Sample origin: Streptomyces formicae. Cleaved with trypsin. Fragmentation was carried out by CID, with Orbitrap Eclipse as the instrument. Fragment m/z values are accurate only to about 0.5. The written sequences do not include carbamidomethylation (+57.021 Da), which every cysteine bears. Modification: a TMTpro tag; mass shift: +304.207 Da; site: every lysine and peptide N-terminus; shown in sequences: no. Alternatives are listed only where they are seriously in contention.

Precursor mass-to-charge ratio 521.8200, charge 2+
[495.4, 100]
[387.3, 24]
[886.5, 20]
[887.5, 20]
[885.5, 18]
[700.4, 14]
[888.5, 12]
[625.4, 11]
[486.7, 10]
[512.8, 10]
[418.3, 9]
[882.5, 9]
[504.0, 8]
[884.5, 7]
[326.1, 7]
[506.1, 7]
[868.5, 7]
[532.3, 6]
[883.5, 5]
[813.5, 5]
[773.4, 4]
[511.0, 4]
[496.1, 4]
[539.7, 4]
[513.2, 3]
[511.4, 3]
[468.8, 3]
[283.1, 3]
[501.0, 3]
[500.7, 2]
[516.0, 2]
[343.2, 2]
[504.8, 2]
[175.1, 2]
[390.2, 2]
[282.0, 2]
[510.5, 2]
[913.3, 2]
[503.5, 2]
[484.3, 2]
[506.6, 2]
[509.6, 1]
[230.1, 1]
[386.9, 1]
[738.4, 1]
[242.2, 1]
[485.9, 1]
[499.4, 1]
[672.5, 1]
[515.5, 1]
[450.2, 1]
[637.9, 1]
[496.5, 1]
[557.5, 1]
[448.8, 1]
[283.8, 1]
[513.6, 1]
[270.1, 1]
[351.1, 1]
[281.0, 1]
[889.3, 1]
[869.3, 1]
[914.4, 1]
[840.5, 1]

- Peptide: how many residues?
  Length: 7 residues.

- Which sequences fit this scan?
    INPAPAR 95%

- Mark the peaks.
  700.4 (b4) | 625.4 (y6) | 512.8 (precursor-H2O²⁺) | 418.3 (b1) | 326.1 (y3-NH3) | 868.5 (b6) | 532.3 (b2) | 511.4 (y5) | 343.2 (y3) | 175.1 (y1) | 390.2 (a1)

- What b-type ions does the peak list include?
  b1, b2, b4 and b6.

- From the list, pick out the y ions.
  y1, y3, y5 and y6.

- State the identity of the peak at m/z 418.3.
  The signal at m/z 418.3 corresponds to b1, namely the first residue (I), charge 1+.

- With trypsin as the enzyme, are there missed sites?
  Count: 0.